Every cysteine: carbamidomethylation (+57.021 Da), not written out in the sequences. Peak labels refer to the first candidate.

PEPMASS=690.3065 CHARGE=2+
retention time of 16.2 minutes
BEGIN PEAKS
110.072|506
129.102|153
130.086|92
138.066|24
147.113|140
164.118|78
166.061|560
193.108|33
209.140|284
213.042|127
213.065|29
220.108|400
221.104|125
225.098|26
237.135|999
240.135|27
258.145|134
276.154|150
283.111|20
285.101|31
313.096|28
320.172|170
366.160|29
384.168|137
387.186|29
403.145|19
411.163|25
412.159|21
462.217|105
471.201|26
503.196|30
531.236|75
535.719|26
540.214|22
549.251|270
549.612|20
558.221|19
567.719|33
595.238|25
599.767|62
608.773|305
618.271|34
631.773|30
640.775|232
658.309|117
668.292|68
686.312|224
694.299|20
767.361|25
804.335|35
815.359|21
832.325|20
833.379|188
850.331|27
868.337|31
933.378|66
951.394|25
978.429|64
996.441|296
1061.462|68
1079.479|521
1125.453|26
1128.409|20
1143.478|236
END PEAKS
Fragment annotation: 110.072 immonium H; 129.102 y1-H2O; 130.086 y1-NH3; 147.113 y1; 209.140 a2; 225.098 internal-HS; 237.135 b2; 258.145 y2-H2O; 276.154 y2; 285.101 internal-HM(ox); 320.172 b3-CH4SO; 366.160 b3-H2O; 384.168 b3; 387.186 y3-H2O; 403.145 internal-SGEE; 411.163 internal-HSGE; 462.217 y4; 531.236 y5-H2O; 549.251 y5; 608.773 y10-CH4SO++; 631.773 y10-H2O++; 640.775 y10++; 658.309 parent-CH4SO++; 668.292 y6-H2O; 686.312 y6; 694.299 b5; 767.361 b6-CH4SO; 815.359 y7-H2O; 833.379 y7; 978.429 y8-H2O; 996.441 y8; 1079.479 y9-CH4SO; 1125.453 y9-H2O; 1143.478 y9
Possible peptides:
1) VHM(ox)YFHSGEEK (0.99)
Mods: oxidation on M3
Chemical formula: C61H86N16O19S
Precursor error: +0.6 ppm
Bonds covered: 9 of 10
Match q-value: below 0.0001
Observed mass: 1378.598 Da
Stretches of unproven order: G8-E9

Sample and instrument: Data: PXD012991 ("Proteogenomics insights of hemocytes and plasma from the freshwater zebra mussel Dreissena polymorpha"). The sample is from Dreissena polymorpha. Cleavage enzyme: trypsin. Mass spectrometer: Q Exactive.